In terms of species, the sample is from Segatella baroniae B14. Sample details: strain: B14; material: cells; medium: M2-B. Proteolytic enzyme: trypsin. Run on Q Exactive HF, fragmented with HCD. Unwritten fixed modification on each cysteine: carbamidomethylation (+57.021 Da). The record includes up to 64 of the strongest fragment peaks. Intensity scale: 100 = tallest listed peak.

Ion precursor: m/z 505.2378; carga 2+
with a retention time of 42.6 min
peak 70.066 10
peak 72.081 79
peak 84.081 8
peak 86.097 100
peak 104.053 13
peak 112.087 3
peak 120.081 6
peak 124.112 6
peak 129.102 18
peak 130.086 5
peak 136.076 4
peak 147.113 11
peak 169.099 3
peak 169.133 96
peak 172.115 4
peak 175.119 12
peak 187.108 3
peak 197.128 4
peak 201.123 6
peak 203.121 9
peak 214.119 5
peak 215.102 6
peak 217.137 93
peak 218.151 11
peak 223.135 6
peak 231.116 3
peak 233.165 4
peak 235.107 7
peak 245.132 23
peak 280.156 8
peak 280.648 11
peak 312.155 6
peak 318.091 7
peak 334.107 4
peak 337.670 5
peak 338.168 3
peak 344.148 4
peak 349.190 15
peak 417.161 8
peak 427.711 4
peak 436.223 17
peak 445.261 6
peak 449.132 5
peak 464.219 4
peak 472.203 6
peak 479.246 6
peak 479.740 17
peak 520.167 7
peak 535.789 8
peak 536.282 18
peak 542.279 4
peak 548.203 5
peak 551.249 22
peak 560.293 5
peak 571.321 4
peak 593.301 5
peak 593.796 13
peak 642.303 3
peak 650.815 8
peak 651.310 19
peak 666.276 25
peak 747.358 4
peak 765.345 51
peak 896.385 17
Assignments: y1 147.113 | y2 218.151 | y3 349.190 | y4 464.219 | y5 551.249 | y6 666.276 | y7 765.345 | y8 896.385 | b2 245.132 | y1-H2O 129.102 | y1-NH3 130.086 | y2-NH3 201.123 | a2 217.137 | int VD-CO 187.108 | int MV-CO 203.121 | int VD 215.102 | int MV 231.116 | int DSD 318.091 | int SDM 334.107 | int VDSD 417.161 | int DSDM 449.132 | immonium V 72.081 | immonium K-NH3 84.081 | immonium L/I 86.097 | immonium M 104.053
Matches:
#1 IMVDSDMAK (99%)
Modifications: none | Chemical formula: C41H72N10O15S2 | Monoisotopic mass: 1008.4620 Da | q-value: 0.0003 | Protein: GDP-mannose 4,6-dehydratase (gmd, D8E0A1) | Location: 338-346 | Organism: Segatella baroniae | Observed mass: 1008.461 Da | Stretches of unproven order: none